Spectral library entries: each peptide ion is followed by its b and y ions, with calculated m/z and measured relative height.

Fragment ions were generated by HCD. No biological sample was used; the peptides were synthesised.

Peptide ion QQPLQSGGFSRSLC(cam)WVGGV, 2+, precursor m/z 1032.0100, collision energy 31
175.108 ... 14 = y2
232.129 ... 15 = y3
257.124 ... 100 = b2
331.198 ... 24 = y4
354.177 ... 7 = b3
467.261 ... 14 = b4
517.277 ... 15 = y5
595.320 ... 6 = b5
637.318 ... 7 = b12^2
677.308 ... 4 = y6
682.352 ... 5 = b6
693.860 ... 4 = b13^2
739.373 ... 34 = b7
773.875 ... 7 = b14^2
903.951 ... 45 = y17^2
916.449 ... 14 = b16^2
1033.525 ... 6 = y9
1120.557 ... 21 = y10
1267.625 ... 7 = y11
1324.647 ... 16 = y12
1381.668 ... 34 = y13
1386.712 ... 6 = b13
1468.700 ... 49 = y14
1596.759 ... 21 = y15
1806.896 ... 26 = y17

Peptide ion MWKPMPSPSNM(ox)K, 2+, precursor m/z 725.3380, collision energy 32
147.113 ... 12 = y1
318.127 ... 47 = b2
388.684 ... 6 = y7^2
446.222 ... 5 = b3
543.275 ... 7 = b4
566.778 ... 23 = y10^2
592.276 ... 27 = y5
674.315 ... 5 = b5
776.361 ... 60 = y7
907.401 ... 6 = y8
1004.454 ... 100 = y9
1132.549 ... 12 = y10

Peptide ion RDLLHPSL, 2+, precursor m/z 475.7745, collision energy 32
110.071 ... 16 = immonium H
132.102 ... 1 = y1
219.134 ... 13 = y2
272.135 ... 4 = b2
316.187 ... 50 = y3
318.185 ... 16 = b5^2
366.711 ... 2 = b6^2
385.219 ... 4 = b3
410.227 ... 10 = b7^2
453.246 ... 1 = y4
498.303 ... 32 = b4
635.362 ... 100 = b5
794.441 ... 1 = y7